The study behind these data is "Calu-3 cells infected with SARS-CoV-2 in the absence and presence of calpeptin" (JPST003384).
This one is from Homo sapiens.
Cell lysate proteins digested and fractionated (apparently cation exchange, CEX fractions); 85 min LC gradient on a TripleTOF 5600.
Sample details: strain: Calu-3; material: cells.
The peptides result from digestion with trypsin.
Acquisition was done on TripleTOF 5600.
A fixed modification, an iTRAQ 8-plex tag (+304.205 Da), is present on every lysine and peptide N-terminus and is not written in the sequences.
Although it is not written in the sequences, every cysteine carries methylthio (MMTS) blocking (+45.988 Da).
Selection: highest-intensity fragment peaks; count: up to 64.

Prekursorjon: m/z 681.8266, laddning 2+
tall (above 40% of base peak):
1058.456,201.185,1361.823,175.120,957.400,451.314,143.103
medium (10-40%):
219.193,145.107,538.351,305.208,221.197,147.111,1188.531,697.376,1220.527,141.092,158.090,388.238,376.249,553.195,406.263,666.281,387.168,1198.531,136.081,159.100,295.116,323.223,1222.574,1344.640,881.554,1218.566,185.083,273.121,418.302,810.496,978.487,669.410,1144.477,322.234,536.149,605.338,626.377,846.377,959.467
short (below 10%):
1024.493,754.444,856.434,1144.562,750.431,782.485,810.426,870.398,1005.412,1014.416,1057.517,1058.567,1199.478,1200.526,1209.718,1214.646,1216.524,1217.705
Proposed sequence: TSGFLCNDR
Est. probability: 0.95
PTMs: only the fixed ones
Molecular formula: C49[13C]7H91N16[15N]O18S2
Bond coverage: 5 of 8
From protein: Integrin beta-4 (ITGB4, P16144)
Location: 546-554
Observed mass: 1361.639 Da
Fragment annotation: y1-NH3+ at 158.09, y1+ at 175.12, y2-NH3+ at 273.12, y3-NH3+ at 387.17, b1+ at 406.26, y4-NH3+ at 536.15, y4+ at 553.20, y5+ at 666.28, b4+ at 697.38, y8+ at 957.40, b6+ at 959.47, b8+ at 1188.53